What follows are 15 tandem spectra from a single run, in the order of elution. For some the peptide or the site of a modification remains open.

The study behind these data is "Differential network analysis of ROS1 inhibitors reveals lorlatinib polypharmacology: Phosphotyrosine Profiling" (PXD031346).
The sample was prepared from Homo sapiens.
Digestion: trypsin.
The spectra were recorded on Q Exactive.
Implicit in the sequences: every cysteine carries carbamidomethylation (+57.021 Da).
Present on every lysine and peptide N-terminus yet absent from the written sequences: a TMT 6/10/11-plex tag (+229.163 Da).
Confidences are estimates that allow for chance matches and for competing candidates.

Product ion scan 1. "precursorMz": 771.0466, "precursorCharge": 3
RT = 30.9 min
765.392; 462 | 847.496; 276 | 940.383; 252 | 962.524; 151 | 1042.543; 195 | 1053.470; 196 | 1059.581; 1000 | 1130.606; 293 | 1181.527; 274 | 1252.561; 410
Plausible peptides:
* SQY[+79.9663]HDLQAPDNQQTK (90%)
Modifications: phosphorylation on Y3
Chemical formula: C90[13C]8H154N25[15N]2O35P
Matched peaks:
y7 1059.58
b8 1252.56
y8 1130.61
y5 847.50
b7 1181.53
b5 940.38
b6 1053.47
y7-NH3 1042.54
y6 962.52

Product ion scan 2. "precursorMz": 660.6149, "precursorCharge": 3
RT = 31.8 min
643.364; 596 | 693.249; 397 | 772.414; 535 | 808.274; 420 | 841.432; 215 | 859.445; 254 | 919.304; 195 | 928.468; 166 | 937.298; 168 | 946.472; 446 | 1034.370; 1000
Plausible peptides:
* ASSPAESSPEDSGY[+79.9663]MR (90%)
Modifications: phosphorylation on Y14
Chemical formula: C75[13C]4H124N20[15N]O34PS
Matched peaks:
y8 1034.37
b5 643.36
b6 772.41
b8 946.47
y6 808.27
y5 693.25
b7 859.45
b7-H2O 841.43
y7-H2O 919.30
b8-H2O 928.47

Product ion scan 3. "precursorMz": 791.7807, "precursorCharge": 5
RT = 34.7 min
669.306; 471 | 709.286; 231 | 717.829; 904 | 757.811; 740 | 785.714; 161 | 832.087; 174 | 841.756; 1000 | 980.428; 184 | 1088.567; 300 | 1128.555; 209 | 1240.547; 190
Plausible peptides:
* RRPHKEEEEEAYY[+79.9663]PPAPPPYSETDSQASR (25%)
* RRPHKEEEEEAY[+79.9663]YPPAPPPYSETDSQASR (25%)
* something else (50%)
Too few site-determining ions to place the modification firmly.
Matched peaks, taking the likeliest candidate:
y13++ 717.83
y12++ 669.31
b13++ 1128.56
y11 1240.55
y9 980.43

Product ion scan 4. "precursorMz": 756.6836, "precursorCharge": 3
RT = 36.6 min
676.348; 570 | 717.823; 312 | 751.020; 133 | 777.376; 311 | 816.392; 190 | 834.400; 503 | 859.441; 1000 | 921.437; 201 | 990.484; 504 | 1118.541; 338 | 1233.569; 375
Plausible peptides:
* TGVAGEDMQDNSGTY[+79.9663]GK (90%)
Modifications: phosphorylation on Y15
Chemical formula: C85[13C]8H149N22[15N]2O37PS
Matched peaks:
b7 859.44
b8 990.48
y5 834.40
b10 1233.57
b9 1118.54
y4 777.38
y6 921.44
y5-H2O 816.39

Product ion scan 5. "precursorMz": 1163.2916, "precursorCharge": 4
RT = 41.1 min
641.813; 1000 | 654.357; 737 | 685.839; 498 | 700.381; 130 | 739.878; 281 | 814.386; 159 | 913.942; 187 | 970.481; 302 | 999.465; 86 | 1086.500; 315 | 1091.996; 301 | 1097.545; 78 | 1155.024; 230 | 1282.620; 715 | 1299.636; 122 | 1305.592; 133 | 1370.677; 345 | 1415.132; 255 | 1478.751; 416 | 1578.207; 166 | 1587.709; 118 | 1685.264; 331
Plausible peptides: no reliable match

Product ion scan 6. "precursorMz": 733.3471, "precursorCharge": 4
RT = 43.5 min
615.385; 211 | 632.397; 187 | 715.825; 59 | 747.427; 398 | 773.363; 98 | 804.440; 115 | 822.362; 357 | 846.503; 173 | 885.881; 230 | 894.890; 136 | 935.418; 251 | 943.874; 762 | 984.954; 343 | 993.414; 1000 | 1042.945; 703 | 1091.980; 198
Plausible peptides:
* SSGS[+79.9663]GSSVADERVDY[+79.9663]VVVDQQK (20%)
* SS[+79.9663]GSGSSVADERVDY[+79.9663]VVVDQQK (15%)
* SSGSGS[+79.9663]SVADERVDY[+79.9663]VVVDQQK (15%)
* S[+79.9663]SGSGSSVADERVDY[+79.9663]VVVDQQK (10%)
* something else (40%)
Too few site-determining ions to place the modification firmly.
Matched peaks, taking the likeliest candidate:
b16++ 993.41
b15++ 943.87
b17++ 1042.95
y4 747.43
b14++ 822.36
y3 632.40
y5 846.50
b15-H3PO4++ 894.89
b14-H3PO4++ 773.36

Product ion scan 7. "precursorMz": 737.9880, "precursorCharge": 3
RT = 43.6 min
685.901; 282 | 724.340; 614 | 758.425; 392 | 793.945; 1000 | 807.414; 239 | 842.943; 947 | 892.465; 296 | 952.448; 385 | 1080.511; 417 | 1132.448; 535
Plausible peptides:
* TDDYLDQPCY[+79.9663]ETINR (55%)
* something else (45%)
Matched peaks:
b4 724.34
y8 1132.45
b7 1080.51
b6 952.45

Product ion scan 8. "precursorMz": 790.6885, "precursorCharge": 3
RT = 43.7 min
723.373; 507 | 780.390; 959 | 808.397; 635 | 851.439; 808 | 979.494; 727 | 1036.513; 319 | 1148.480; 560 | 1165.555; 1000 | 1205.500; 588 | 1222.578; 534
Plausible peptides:
* VCAYGAQGEGPY[+79.9663]SSLVSCR (90%)
Modifications: phosphorylation on Y12
Chemical formula: C94[13C]4H154N26[15N]O35PS2
Matched peaks:
b9 1165.56
b5 780.39
b6 851.44
b7 979.49
y7 808.40
y10 1205.50
y9 1148.48
b10 1222.58
b4 723.37
b8 1036.51

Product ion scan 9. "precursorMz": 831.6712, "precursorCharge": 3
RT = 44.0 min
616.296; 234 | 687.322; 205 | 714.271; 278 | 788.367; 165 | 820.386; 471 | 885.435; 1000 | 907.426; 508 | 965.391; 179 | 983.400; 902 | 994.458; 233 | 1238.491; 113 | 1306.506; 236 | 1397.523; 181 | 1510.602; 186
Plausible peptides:
* TASDTDSSY[+79.9663]CIPTAGMS[+79.9663]PSR (75%)
* TASDTDSSY[+79.9663]CIPTAGMSPS[+79.9663]R (15%)
Too few site-determining ions to place the modification firmly.
Matched peaks, taking the likeliest candidate:
y9-H3PO4 885.44
y9 983.40
b7 907.43
b6 820.39
y6 714.27
y6-H3PO4 616.30
b8 994.46
y7-H3PO4 687.32
b11 1510.60
b10 1397.52
y9-H2O 965.39
y8-H3PO4 788.37

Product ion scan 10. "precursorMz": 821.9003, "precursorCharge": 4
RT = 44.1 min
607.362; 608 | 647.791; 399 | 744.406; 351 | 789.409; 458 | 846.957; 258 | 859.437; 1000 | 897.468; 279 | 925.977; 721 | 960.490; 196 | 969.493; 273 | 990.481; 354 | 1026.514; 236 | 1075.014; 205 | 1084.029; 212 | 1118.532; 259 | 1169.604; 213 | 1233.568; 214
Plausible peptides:
* TGVAGEDMQDNSGTY[+79.9663]GKIWEGSSK (90%)
Modifications: phosphorylation on Y15
Chemical formula: C129[13C]12H222N32[15N]3O50PS
Matched peaks:
b7 859.44
y12++ 925.98
y4 607.36
b8 990.48
b6 744.41
y11++ 897.47
y13++ 969.49
b9 1118.53
y14++ 1026.51
b10 1233.57
y15++ 1084.03
y15-H2O++ 1075.01
y13-H2O++ 960.49

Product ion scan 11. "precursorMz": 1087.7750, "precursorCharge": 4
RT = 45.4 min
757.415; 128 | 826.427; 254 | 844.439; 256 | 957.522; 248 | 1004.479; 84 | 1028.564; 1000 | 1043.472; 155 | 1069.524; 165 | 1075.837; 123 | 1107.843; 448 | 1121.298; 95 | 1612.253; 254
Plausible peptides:
* TGPSGQSLAPPPPPY[+79.9663]RQPPGVPNGPSS[+79.9663]PTNESAPELPQR (20%)
* TGPSGQSLAPPPPPY[+79.9663]RQPPGVPNGPSSPTNES[+79.9663]APELPQR (5%)
* TGPSGQSLAPPPPPYRQPPGVPNGPSS[+79.9663]PTNES[+79.9663]APELPQR (5%)
* TGPSGQSLAPPPPPY[+79.9663]RQPPGVPNGPSSPT[+79.9663]NESAPELPQR (5%)
* something else (65%)
Too few site-determining ions to place the modification firmly.
Matched peaks, taking the likeliest candidate:
b9 1028.56
b7 844.44
b7-H2O 826.43
y29++ 1612.25
b8 957.52
b18++ 1069.52
b6 757.42

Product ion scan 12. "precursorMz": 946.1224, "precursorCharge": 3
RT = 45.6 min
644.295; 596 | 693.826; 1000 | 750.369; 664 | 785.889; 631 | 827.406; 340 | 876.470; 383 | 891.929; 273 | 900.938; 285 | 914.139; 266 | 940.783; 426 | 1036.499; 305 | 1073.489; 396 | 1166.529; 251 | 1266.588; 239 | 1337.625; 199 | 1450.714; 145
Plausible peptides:
* NREGLNY[+79.9663]MVLATECGQGEEK (90%)
Modifications: phosphorylation on Y7
Chemical formula: C110[13C]8H193N30[15N]2O42PS2
Matched peaks:
b9++ 693.83
b10++ 750.37
b11++ 785.89
b8++ 644.30
b16++ 1073.49
y6 876.47
b12-H2O++ 827.41
y7 1036.50
b13++ 900.94
b13-H2O++ 891.93
b18++ 1166.53
y9 1266.59
y10 1337.63
y11 1450.71

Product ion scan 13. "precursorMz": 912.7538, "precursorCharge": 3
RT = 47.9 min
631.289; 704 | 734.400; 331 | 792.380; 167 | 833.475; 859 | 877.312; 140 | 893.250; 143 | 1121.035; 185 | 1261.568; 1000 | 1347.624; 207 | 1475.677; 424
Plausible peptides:
* VGQGYVY[+79.9663]EAAQPEQDEYDIPR (90%)
Modifications: phosphorylation on Y7
Chemical formula: C115[13C]4H176N28[15N]O43P
Matched peaks:
y10 1261.57
b6 833.48
y10++ 631.29
b11 1475.68
b5 734.40
b10 1347.62
y6 792.38

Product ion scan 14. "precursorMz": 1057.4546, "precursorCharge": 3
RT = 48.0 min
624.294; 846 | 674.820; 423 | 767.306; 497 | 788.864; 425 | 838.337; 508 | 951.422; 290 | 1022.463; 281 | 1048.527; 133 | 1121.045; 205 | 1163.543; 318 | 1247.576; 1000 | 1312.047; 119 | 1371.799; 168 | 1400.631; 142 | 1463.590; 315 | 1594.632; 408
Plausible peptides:
* SSSSNLGADDGY[+79.9663]MPMTPGAALAGSGSGSCR (90%)
Modifications: phosphorylation on Y12
Chemical formula: C121[13C]4H202N36[15N]O51PS3
Matched peaks:
y14 1247.58
y14++ 624.29
y9 838.34
y8 767.31
y17++ 788.86
y15++ 674.82
b13 1594.63
b10 1163.54
b12 1463.59
y10 951.42
y11 1022.46
b9 1048.53

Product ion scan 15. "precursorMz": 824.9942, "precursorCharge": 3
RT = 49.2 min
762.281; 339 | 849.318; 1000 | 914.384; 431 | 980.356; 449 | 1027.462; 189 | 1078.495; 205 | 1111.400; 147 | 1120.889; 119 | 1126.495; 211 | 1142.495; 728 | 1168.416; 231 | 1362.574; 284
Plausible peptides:
* SM[+15.9949]GYDDLDYGMMSDY[+79.9663]GTAR (90%)
Modifications: oxidation on M2 and phosphorylation on Y15
Chemical formula: C97[13C]4H151N23[15N]O40PS3
Matched peaks:
y7 849.32
b8 1142.50
y8 980.36
b6 914.38
y6 762.28
b10 1362.57
y10 1168.42
b8-CH4SO 1078.50
b7 1027.46
y9 1111.40